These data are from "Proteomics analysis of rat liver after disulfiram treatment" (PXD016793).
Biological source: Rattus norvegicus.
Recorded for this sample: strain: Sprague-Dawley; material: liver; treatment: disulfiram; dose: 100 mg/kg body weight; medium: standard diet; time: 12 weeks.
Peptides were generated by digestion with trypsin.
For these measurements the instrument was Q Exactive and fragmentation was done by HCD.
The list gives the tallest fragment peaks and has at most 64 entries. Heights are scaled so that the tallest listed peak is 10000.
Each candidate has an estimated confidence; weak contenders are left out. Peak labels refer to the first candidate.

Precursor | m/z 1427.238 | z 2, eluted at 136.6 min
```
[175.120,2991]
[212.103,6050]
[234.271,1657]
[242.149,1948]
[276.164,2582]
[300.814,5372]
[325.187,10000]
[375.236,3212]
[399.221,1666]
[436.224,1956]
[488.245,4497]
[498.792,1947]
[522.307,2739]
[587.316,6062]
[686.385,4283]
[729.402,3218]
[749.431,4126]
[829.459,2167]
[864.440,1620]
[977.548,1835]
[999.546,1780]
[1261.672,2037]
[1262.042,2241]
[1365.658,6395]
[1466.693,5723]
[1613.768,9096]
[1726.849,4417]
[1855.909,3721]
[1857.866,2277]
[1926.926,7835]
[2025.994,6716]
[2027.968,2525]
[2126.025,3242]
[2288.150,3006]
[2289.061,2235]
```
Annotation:
175.120  y1
212.103  PN internal
242.149  b2
276.164  y2
325.187  PNL internal
375.236  y3
399.221  VVAE internal
436.224  b4-NH3
488.245  PNLY internal
522.307  y4
587.316  PNLYV internal
686.385  PNLYVV internal
729.402  b6
749.431  y6
864.440  y7
977.548  y8
1365.658  y12
1466.693  y13
1613.768  y14
1726.849  y15
1855.909  y16
1926.926  y17
2025.994  y18
2288.150  y20
Proposed sequence: LQPNLYVVAELFTGSEDLDNIFVTR, very high, 99%
Modifications: none | Chemical formula: C130H201N31O41 | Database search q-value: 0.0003 | From protein: Glycogen debranching enzyme (Agl, A6HVA9) | Location: 546-570 | Protein's organism: Rattus norvegicus | Observed mass: 2852.461 Da | Residues whose order the peaks leave open: L1-Q2, P3-L5, G14-D17, N20-I21